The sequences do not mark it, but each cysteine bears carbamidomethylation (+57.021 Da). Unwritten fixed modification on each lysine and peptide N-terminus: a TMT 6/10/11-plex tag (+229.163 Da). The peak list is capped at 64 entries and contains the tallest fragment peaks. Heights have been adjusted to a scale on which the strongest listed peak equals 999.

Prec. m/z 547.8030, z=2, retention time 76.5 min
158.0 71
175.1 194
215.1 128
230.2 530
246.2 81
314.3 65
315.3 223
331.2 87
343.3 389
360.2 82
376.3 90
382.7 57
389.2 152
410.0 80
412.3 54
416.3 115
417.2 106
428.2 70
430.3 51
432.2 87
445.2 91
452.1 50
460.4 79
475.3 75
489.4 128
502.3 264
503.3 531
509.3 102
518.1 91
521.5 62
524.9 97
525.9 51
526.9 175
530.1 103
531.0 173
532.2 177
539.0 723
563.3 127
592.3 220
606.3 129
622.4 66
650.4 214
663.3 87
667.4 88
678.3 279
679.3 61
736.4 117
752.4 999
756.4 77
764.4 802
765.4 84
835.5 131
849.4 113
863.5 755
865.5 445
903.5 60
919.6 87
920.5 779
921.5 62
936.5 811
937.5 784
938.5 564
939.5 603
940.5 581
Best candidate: LCFNVGR
ID confidence: very strong
Molecular formula: C45[13C]4H80N13[15N]O12S
Bond coverage: 6 of 6
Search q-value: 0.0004
Protein: WD repeat-containing protein 20 (WDR20, Q8TBZ3)
Precursor neutral mass: 1093.591 Da
Residues the ladder does not order: none
Fragment matches:
158.0 71 y1-NH3
175.1 194 y1
215.1 128 y2-NH3
230.2 530 unknown
246.2 81 unknown
314.3 65 y3-NH3
315.3 223 a1
331.2 87 y3
343.3 389 b1
360.2 82 unknown
376.3 90 unknown
382.7 57 unknown
389.2 152 unknown
410.0 80 unknown
412.3 54 unknown
416.3 115 unknown
417.2 106 unknown
428.2 70 y4-NH3
430.3 51 unknown
432.2 87 unknown
445.2 91 y4
452.1 50 unknown
460.4 79 unknown
475.3 75 a2
489.4 128 unknown
502.3 264 unknown
503.3 531 b2
509.3 102 unknown
518.1 91 unknown
521.5 62 unknown
524.9 97 unknown
525.9 51 unknown
526.9 175 unknown
530.1 103 unknown
531.0 173 unknown
532.2 177 unknown
539.0 723 precursor-H2O++
563.3 127 unknown
592.3 220 y5
606.3 129 unknown
622.4 66 a3
650.4 214 b3
663.3 87 unknown
667.4 88 unknown
678.3 279 unknown
679.3 61 unknown
736.4 117 a4
752.4 999 y6
756.4 77 unknown
764.4 802 b4
765.4 84 b4 13C
835.5 131 a5
849.4 113 unknown
863.5 755 b5
865.5 445 unknown
903.5 60 b6-NH3
919.6 87 unknown
920.5 779 b6
921.5 62 b6 13C
936.5 811 unknown
937.5 784 unknown
938.5 564 unknown
939.5 603 unknown
940.5 581 unknown

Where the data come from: Biological source: Homo sapiens. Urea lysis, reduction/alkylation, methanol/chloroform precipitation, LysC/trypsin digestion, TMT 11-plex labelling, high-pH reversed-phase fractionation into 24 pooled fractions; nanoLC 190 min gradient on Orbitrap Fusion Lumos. Conditions of this sample: run type: fraction series; strain: Jurkat; material: cells; health: T-cell acute lymphoblastic leukemia cell line; time: 4 hours; tmt channels: vehicle (DMSO) x3, ALV1 1 µM, ALV2 1 µM; fraction: 7. Enzyme used for proteolysis: trypsin. How were the spectra acquired? On Orbitrap Fusion Lumos, using CID. MS2 resolution: low (0.5 m/z tolerance).